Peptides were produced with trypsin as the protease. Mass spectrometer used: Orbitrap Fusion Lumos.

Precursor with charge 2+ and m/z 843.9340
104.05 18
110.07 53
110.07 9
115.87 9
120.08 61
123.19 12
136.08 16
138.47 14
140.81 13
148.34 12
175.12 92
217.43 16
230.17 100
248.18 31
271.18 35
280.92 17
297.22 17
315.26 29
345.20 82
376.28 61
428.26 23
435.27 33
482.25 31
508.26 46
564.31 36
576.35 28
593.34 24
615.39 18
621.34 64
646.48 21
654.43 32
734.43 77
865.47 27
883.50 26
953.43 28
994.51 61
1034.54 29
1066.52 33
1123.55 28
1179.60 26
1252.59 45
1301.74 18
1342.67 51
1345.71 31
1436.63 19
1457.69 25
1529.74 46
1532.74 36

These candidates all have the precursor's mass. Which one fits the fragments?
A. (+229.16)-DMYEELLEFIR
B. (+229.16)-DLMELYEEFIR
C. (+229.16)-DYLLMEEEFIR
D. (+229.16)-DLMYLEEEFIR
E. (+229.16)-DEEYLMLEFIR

Chosen: C ((+229.16)-DYLLMEEEFIR). Matched ions (b and y): 7 for A, 8 for B, 15 for C, 9 for D and 7 for E.

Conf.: firm
Fragment matches: {"175.12": "y1", "435.27": "y3", "564.31": "y4", "953.43": "y7", "1066.52": "y8", "1179.60": "y9", "1342.67": "y10", "345.20": "b1", "508.26": "b2", "621.34": "b3", "734.43": "b4", "865.47": "b5", "994.51": "b6", "1123.55": "b7", "1252.59": "b8", "271.18": "y2-NH3", "593.34": "a3", "104.05": "imm M", "120.08": "imm F", "136.08": "imm Y", "230.17": "cleaved tag"}
Likely interfering peptide: (+229.16)-IFTVDNDLLPVGR (2+, m/z 844.48): y4 428.26, y6 654.43, y8 883.50, b7 1034.54, y12 1345.71